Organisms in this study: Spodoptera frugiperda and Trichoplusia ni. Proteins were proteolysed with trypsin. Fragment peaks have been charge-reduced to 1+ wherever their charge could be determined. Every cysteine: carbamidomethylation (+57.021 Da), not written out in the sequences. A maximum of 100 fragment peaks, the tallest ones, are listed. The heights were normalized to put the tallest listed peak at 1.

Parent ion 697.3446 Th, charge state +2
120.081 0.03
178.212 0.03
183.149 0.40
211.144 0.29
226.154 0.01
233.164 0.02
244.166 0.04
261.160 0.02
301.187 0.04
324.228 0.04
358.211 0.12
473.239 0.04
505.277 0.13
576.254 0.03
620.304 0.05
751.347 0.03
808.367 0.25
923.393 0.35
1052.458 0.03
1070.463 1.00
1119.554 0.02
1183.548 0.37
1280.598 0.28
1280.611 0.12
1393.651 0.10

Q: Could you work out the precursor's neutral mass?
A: Taking the proton mass 1.00728 off the m/z and then multiplying by 2 gives 1392.675 Da.

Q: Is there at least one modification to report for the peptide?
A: Yes, as follows: deamidation on N5.

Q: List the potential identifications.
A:
#1 IPIFN[+0.9840]GMDFGGPK - almost certain

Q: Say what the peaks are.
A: 244.166 (y2), 301.187 (y3), 358.211 (y4), 505.277 (y5), 620.304 (y6), 751.347 (y7), 808.367 (y8), 923.393 (y9), 1070.463 (y10), 1183.548 (y11), 1280.598 (y12), 211.144 (b2), 324.228 (b3), 226.154 (y2-18), 1052.458 (y10-18), 183.149 (a2), 233.164 (internal IF-28), 261.160 (internal IF), 473.239 (internal PIFN[+0.9840]), 120.081 (Imm-F)

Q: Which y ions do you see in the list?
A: y2, y3, y4, y5, y6, y7, y8, y9, y10, y11 and y12.